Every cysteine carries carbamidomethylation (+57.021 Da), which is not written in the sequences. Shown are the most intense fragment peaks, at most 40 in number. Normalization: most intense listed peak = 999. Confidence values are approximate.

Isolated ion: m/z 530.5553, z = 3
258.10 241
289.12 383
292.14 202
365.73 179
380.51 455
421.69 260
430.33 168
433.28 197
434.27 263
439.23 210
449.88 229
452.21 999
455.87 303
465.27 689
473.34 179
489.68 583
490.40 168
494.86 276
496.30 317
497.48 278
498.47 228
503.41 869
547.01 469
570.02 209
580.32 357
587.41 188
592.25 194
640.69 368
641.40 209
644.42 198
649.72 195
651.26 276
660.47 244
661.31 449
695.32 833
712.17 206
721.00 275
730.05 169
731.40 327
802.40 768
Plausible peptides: {"MCAALNSM(+15.99)DQYGGR": "99%"}
Molecular formula: C62H100N20O23S3; Monoisotopic mass: 1588.6432 Da; Explained intensity: 44%; Bond coverage: 8 of 13; Neutral mass: 1588.644 Da
Peak annotations: 452.21: y4 | 695.32: y6 | 465.27: y8++ | 661.31: b6 | 289.12: y3 | 580.32: y5 | 651.26: b11++ | 721.00: y13-H2O++ | 434.27: y4-H2O or b4 | 421.69: y7++ | 439.23: b8-H2O++ | 570.02: b10++ or y10-H2O++ | 292.14: b2 | 649.72: y12++ | 365.73: b7-H2O++ | 730.05: y13++

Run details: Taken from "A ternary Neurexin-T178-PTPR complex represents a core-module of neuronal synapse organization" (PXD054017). Species in the dataset: Mus musculus and Rattus norvegicus. Conditions of this sample: material: brain membrane fraction; treatment: affinity purification with anti-NXPH1; method: Orbitrap Elite, CID top10. Enzymatic digestion was performed using trypsin. Peptide fragmentation: CID. The fragment scans are low resolution (about ±0.5 m/z).